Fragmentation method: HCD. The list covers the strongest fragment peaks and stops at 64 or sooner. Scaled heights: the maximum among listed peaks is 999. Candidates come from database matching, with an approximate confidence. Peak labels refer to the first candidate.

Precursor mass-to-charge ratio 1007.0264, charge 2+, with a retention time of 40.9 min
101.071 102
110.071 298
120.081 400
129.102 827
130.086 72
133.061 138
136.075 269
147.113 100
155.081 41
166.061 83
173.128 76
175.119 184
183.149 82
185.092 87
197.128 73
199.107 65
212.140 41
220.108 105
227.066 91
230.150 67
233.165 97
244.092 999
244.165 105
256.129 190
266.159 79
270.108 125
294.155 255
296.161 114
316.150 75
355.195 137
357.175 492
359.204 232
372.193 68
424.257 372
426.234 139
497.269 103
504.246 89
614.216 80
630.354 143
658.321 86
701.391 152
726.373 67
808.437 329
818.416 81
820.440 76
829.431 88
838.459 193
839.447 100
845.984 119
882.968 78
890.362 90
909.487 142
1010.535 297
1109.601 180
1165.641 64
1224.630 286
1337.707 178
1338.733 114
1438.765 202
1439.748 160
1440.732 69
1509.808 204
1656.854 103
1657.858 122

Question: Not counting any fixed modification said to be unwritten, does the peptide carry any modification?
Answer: Modifications to report: none.

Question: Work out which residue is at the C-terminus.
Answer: That is arginine (R).

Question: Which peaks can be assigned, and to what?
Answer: 175.12: y1 +R | 359.20: y3 +PS | 630.35: y6 +GTL | 701.39: y7 +A | 838.46: y8 +H | 909.49: y9 +A | 1010.54: y10 +T | 1109.60: y11 +V | 1224.63: y12 +D | 1337.71: y13 +L | 1438.77: y14 +T | 1509.81: y15 +A | 1656.85: y16 +F | 244.09: b2 +DQ | 357.18: b3 +L | 504.25: b4 +F | 820.44: y8-H2O | 227.07: b2-NH3 | 658.32: b6-H2O | 185.09: int. PS | 316.15: int. DVT | 101.07: imm Q | 110.07: imm H | 120.08: imm F | 1657.86: y16 isotope

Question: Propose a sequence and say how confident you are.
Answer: DQLFATLDVTAHAGTLPSR (99%)

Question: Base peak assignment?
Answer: That's b2 at m/z 244.092, in other words the first 2 residues (DQ), charge 1+.

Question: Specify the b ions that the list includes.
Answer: b2, b3 and b4.

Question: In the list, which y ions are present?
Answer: y1, y3, y6, y7, y8, y9, y10, y11, y12, y13, y14, y15 and y16.

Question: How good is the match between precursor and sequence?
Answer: The calculated m/z is 1007.0236, so the error is +2.8 ppm.